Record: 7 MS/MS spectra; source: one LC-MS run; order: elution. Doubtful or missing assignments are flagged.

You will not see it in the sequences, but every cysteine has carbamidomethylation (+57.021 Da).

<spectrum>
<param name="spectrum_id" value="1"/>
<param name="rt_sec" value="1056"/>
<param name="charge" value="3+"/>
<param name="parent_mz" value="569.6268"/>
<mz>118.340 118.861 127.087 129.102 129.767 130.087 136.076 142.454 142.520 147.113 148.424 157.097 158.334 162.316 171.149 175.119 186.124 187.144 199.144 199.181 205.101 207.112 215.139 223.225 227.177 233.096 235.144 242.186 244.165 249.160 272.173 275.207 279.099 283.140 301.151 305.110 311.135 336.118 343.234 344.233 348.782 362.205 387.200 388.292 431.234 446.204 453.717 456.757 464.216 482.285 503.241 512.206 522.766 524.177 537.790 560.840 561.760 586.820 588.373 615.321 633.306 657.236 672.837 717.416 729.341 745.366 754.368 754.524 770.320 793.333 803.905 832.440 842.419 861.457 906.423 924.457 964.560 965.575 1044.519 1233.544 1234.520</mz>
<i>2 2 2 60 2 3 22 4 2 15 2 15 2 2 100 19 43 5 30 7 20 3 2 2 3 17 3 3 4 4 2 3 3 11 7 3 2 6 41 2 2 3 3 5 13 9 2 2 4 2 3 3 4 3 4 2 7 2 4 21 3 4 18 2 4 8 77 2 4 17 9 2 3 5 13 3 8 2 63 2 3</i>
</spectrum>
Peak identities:
  147.113 y1 +K
  275.207 y2 +K
  388.292 y3 +L
  588.373 y5 +AE
  717.416 y6 +E
  832.440 y7 +D
  1044.519 y9 +PD
  522.766 y9 2+
  586.820 y10 2+ +K
  615.321 y11 2+ +G
  672.837 y12 2+ +D
  754.368 y13 2+ +Y
  803.905 y14 2+ +V
  199.144 b2 +VV
  362.205 b3 +Y
  129.102 y1-H2O
  130.087 y1-NH3
  745.366 y13-H2O 2+
  171.149 a2
  186.124 int. GK
  242.186 int. LK
  279.099 int. YD
  301.151 int. DGK
  336.118 int. YDG
  464.216 int. YDGK
  657.236 int. PDDEAE
  136.076 Imm-Y
Possible sequences:
  VVYDGKPDDEAELKK picked at isotope +1 | confident
Monoisotopic mass: 1704.8570 Da; Backbone bonds with an ion: 12 of 14; Neutral mass: 1705.859 Da (M+1 peak)

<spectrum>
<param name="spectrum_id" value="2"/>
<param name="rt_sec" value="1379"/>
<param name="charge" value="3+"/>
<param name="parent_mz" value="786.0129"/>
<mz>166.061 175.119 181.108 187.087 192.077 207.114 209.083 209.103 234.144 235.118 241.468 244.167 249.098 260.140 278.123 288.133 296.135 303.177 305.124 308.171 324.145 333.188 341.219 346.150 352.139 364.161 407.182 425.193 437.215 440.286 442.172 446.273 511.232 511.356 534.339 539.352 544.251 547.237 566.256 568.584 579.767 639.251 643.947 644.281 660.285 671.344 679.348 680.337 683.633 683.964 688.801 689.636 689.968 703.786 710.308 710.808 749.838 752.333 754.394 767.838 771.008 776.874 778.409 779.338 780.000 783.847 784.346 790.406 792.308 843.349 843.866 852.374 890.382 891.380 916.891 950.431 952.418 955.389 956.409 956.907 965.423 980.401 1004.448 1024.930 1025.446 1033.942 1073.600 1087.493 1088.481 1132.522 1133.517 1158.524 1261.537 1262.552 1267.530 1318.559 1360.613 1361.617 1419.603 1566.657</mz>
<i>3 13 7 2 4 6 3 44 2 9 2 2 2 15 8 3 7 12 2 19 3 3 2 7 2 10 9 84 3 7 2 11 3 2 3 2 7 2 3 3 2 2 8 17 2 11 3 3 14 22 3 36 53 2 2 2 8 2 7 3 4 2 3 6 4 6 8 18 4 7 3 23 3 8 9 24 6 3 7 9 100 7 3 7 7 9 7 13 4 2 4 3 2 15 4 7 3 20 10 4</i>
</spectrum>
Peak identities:
  175.119 y1 +R
  333.188 y3 +GT
  446.273 y4 +L
  790.406 y7 +SQE
  950.431 y8 +C
  1087.493 y9 +H
  544.251 y9 2+
  1158.524 y10 +A
  579.767 y10 2+
  1318.559 y11 +C
  1419.603 y12 +T
  710.308 y12 2+
  1566.657 y13 +F
  783.847 y13 2+
  852.374 y14 2+ +H
  916.891 y15 2+ +E
  965.423 y16 2+ +P
  643.947 y16 3+
  1033.942 y17 2+ +H
  689.636 y17 3+
  288.133 b2 +TW
  425.193 b3 +H
  1267.530 b10
  843.866 y14-NH3 2+
  956.409 y16-H2O 2+
  956.907 y16-NH3 2+
  1024.930 y17-H2O 2+
  1025.446 y17-NH3 2+
  407.182 b3-H2O
  260.140 a2
  779.338 precursor-H2O 3+
  181.108 int. AH-CO
  209.103 int. AH
  235.118 int. HP
  324.145 int. WH
  346.150 int. HPE-H2O
  364.161 int. HPE
  511.232 int. PEHF
  644.281 y16 3+ 13C
  689.968 y17 3+ 13C
  710.808 y12 2+ 13C
  784.346 y13 2+ 13C
Possible sequences:
  TWHPEHFTCAHCSQELGTR picked at isotope +2 | confident
Monoisotopic mass: 2353.0117 Da; Backbone bonds with an ion: 14 of 18; Neutral mass: 2355.017 Da (M+2 peak)

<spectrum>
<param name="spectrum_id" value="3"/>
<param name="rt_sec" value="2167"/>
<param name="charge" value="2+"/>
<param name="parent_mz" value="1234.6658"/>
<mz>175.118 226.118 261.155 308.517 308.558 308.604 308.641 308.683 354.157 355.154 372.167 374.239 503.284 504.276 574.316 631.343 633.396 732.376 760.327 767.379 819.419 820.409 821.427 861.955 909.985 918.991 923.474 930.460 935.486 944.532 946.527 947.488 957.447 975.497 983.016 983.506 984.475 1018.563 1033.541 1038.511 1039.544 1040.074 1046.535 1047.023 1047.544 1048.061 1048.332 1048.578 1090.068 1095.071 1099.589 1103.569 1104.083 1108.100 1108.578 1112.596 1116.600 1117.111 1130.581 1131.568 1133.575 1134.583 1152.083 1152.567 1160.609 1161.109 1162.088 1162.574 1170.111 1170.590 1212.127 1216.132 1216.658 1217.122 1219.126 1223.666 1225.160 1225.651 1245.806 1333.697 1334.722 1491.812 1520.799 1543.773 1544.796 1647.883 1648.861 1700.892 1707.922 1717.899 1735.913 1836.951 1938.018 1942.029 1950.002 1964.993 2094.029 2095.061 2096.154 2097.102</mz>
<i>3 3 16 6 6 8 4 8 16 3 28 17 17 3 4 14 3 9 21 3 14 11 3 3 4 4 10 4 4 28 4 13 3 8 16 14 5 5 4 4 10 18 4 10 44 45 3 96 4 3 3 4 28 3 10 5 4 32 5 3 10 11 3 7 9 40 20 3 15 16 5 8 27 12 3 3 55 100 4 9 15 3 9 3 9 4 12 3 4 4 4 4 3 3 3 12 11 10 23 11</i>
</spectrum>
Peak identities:
  261.155 y2 +NK
  374.239 y3 +L
  503.284 y4 +E
  574.316 y5 +A
  631.343 y6 +G
  732.376 y7 +T
  819.419 y8 +S
  947.488 y9 +Q
  1046.535 y10 +V
  1133.575 y11 +S
  1333.697 y13 +SI
  1942.029 y18
  2096.154 y20 +PG
  1048.578 y20 2+
  1117.111 y21 2+ +H
  1160.609 y22 2+ +S
  372.167 b3 +FSH
  1134.583 b10
  1334.722 b12 +SI
  1520.799 b14 +SV
  1648.861 b15 +Q
  1735.913 b16 +S
  1836.951 b17 +T
  918.991 b17 2+
  1964.993 b19 +GA
  983.016 b19 2+
  2094.029 b20 +E
  1047.544 b20 2+
  1104.083 b21 2+ +L
  1161.109 b22 2+ +N
  930.460 y9-NH3
  1040.074 y20-NH3 2+
  1108.100 y21-H2O 2+
  1108.578 y21-NH3 2+
  354.157 b3-H2O
  1116.600 b10-H2O
  1717.899 b16-H2O
  909.985 b17-H2O 2+
  1038.511 b20-H2O 2+
  1095.071 b21-H2O 2+
  1152.083 b22-H2O 2+
  1152.567 b22-NH3 2+
  1707.922 a16
  1225.160 precursor-H2O 2+
  1225.651 precursor-NH3 2+
Possible sequences:
  FSHPGLQ(deam)RPLSISVQSTGAELNK picked at isotope +1 | probable
Monoisotopic mass: 2466.2867 Da; Backbone bonds with an ion: 16 of 22; Neutral mass: 2467.317 Da (M+1 peak)

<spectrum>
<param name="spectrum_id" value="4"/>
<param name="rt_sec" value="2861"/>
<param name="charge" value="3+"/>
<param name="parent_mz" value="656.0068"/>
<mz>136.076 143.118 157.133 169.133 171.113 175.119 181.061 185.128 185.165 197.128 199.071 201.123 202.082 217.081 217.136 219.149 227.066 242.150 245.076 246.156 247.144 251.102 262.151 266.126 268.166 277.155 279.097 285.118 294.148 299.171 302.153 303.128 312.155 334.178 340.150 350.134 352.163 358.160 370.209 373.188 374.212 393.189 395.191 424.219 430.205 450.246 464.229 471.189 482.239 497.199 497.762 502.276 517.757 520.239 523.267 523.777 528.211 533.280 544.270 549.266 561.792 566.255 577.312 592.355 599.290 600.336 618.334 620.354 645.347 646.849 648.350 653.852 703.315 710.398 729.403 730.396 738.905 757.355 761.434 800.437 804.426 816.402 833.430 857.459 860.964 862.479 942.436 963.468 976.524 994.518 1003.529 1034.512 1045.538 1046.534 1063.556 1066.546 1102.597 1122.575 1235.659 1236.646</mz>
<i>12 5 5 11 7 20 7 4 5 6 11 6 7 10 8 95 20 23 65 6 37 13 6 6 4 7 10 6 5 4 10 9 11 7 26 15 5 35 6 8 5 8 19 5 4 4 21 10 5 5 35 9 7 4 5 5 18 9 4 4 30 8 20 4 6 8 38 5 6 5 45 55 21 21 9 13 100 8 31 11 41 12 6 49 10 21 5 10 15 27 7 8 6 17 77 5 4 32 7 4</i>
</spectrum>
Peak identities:
  175.119 y1 +R
  246.156 y2 +A
  374.212 y3 +Q
  502.276 y4 +Q
  729.403 y6 +NI
  800.437 y7 +A
  857.459 y8 +G
  994.518 y9 +H
  497.762 y9 2+
  533.280 y10 2+ +A
  1122.575 y11 +G
  561.792 y11 2+
  1235.659 y12 +I
  618.334 y12 2+
  653.852 y13 2+ +A
  710.398 y14 2+ +L
  738.905 y15 2+ +G
  804.426 y16 2+ +M
  860.964 y17 2+ +L
  245.076 b2 +ED
  358.160 b3 +L
  730.396 y15-NH3 2+
  227.066 b2-H2O
  340.150 b3-H2O
  471.189 b4-H2O
  528.211 b5-H2O
  217.081 a2
  143.118 int. GL-CO
  157.133 int. LA-CO
  171.113 int. GL
  185.128 int. LA
  242.150 int. IQ
  266.126 int. GAH
  299.171 int. ANI
  302.153 int. LMG
  370.209 int. IQQ
  373.188 int. MGLA
Possible sequences:
  EDLMGLAIGAHGANIQQAR picked at isotope +1 | confident
Monoisotopic mass: 1963.9898 Da; Backbone bonds with an ion: 16 of 18; Neutral mass: 1964.999 Da (M+1 peak)

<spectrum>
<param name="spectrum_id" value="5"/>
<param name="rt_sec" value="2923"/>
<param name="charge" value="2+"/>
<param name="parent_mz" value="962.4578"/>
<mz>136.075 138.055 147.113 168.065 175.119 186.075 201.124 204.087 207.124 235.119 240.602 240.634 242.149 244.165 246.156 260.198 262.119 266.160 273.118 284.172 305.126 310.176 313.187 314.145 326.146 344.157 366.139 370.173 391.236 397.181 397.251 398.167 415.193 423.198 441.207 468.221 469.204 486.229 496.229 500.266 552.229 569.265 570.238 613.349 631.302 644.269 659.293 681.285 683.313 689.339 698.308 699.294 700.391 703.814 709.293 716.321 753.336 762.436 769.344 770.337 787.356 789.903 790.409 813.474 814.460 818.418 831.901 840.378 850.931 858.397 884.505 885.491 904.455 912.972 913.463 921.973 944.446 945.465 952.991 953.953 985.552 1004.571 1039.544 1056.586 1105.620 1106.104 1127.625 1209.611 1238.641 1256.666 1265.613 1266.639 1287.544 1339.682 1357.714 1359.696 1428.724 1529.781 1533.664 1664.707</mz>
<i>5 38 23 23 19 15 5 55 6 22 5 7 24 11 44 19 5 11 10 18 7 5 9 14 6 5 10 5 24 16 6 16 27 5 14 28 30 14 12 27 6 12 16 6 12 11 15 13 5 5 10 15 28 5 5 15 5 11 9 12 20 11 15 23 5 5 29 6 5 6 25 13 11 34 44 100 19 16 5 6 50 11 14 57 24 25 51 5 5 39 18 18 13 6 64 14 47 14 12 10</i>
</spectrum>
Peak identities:
  147.113 y1 +K
  260.198 y2 +I
  391.236 y3 +M
  1265.613 y11
  831.901 y14 2+ +PHY
  262.119 b3 +GGF
  496.229 b5 +PH
  659.293 b6 +Y
  716.321 b7 +G
  1287.544 b12
  644.269 b12 2+
  1533.664 b14 +FV
  1664.707 b15 +M
  698.308 b7-H2O
  709.293 b13-NH3 2+
  631.302 a6
  953.953 precursor-NH3 2+
  136.075 Imm-Y
Possible sequences:
  GGFPHYGEVNNDFVMIK | likely
Neutral mass: 1922.901 Da

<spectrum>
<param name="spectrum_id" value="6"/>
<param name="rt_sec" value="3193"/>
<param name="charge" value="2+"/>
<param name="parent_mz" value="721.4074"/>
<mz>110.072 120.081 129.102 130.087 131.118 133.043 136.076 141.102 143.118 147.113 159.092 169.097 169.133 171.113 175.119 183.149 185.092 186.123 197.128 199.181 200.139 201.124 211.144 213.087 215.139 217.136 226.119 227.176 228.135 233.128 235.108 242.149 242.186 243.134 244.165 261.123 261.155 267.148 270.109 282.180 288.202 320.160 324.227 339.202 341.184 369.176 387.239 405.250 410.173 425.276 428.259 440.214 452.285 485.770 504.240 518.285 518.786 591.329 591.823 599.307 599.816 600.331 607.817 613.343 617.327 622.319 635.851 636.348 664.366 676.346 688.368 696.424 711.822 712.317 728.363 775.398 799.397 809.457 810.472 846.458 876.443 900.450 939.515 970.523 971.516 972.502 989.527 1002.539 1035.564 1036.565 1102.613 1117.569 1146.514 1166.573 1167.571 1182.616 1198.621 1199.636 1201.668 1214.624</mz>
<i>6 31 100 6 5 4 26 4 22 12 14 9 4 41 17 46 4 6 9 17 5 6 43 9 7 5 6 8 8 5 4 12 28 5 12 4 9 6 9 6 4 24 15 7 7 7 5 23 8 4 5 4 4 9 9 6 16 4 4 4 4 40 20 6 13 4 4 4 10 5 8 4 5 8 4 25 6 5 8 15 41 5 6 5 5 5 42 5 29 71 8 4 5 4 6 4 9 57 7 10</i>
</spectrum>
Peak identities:
  147.113 y1 +K
  261.155 y2 +N
  504.240 y4 +NE
  617.327 y5 +L
  688.368 y6 +A
  775.398 y7 +S
  876.443 y8 +T
  989.527 y9 +L
  1102.613 y10 +I
  600.331 y11 2+ +P
  635.851 y12 2+ +A
  171.113 b2 +GL
  242.149 b3 +A
  339.202 b4 +P
  452.285 b5 +I
  129.102 y1-H2O
  130.087 y1-NH3
  599.307 y5-H2O
  971.516 y9-H2O
  972.502 y9-NH3
  591.329 y11-H2O 2+
  591.823 y11-NH3 2+
  143.118 a2
  282.180 int. LAP
  324.227 int. PIL
  425.276 int. PILT
  636.348 y12 2+ 13C
Possible sequences:
  GLAPILTSALNENK picked at isotope +1 | confident
Monoisotopic mass: 1439.7984 Da; Backbone bonds with an ion: 11 of 13; Neutral mass: 1440.800 Da (M+1 peak)

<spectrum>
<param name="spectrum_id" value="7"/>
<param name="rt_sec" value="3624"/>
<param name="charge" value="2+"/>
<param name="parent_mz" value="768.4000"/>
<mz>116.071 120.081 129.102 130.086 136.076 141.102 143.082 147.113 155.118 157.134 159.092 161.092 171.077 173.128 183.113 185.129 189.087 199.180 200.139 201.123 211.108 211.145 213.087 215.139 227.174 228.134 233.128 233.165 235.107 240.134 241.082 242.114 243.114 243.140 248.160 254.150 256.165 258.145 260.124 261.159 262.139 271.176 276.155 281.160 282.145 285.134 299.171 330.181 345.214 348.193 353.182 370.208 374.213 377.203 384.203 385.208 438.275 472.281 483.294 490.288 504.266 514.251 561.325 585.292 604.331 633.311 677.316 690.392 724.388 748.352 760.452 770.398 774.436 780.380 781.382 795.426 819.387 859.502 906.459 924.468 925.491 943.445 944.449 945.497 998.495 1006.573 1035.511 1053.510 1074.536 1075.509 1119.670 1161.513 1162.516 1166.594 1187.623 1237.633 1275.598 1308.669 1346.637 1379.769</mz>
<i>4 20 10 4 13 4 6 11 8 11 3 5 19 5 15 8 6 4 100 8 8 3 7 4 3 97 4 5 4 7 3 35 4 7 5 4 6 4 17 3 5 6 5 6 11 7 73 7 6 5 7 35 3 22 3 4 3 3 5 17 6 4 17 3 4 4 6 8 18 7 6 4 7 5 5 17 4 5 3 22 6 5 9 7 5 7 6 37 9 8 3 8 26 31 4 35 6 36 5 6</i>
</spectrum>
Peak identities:
  147.113 y1 +K
  248.160 y2 +T
  604.331 y5 +DQL
  201.123 b2 +IS
  348.193 b3 +F
  819.387 b7
  129.102 y1-H2O
  130.086 y1-NH3
  472.281 y4-NH3
  183.113 b2-H2O
  330.181 b3-H2O
  173.128 a2
  120.081 Imm-F
Possible sequences:
  ISFLENN(deam)LDQLTK | unlikely
  ISFLEN(deam)NLDQLTK | unlikely
  ISFLENNLDQLTK picked at isotope +1 | unlikely
  ISFLENNLDQ(deam)LTK | unlikely
Neutral mass: 1534.785 Da

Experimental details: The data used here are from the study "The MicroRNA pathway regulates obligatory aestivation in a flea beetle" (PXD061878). This sample is of Psylliodes chrysocephalus origin. Sample details: material: whole body, adult females (pool of 4). Digestion: trypsin. MS instrument: Q Exactive | fragmentation: HCD.